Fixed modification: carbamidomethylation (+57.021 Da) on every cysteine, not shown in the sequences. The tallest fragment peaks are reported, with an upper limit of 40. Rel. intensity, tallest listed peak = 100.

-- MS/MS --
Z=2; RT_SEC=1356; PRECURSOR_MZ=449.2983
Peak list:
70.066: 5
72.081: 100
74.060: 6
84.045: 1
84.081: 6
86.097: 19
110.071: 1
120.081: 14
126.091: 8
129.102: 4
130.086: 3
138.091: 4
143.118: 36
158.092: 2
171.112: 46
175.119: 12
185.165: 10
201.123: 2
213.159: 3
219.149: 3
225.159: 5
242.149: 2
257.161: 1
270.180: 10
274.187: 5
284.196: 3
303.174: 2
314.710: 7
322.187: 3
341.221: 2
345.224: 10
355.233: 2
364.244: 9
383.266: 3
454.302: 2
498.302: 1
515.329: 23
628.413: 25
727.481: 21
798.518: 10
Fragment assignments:
72.081 → immonium V
86.097 → immonium L/I
126.091 → immonium K(ac)-NH3
143.118 → a(2)
158.092 → y(1)-NH3
171.112 → b(2)
175.119 → y(1)
185.165 → internal VI-CO
213.159 → internal VI
242.149 → internal K(ac)A
257.161 → y(2)-NH3
270.180 → b(3)
274.187 → y(2)
284.196 → internal IK(ac)
314.710 → y(5)++
345.224 → y(3)
355.233 → internal IK(ac)A
364.244 → y(6)++
383.266 → b(4)
454.302 → internal AVIK(ac)
498.302 → y(4)-NH3
515.329 → y(4)
628.413 → y(5)
727.481 → y(6)
798.518 → y(7)
Possible identities:
#1 VAVIK(ac)AVR: 90%
Molecular formula: C41H76N12O10
Calculated mass: 896.5807 Da
Precursor error: +1.5 ppm
Intensity explained: 86%
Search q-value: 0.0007
Neutral mass: 896.582 Da
Order not shown by the fragments: none

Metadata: Protein cleavage by trypsin. Fragmentation | HCD.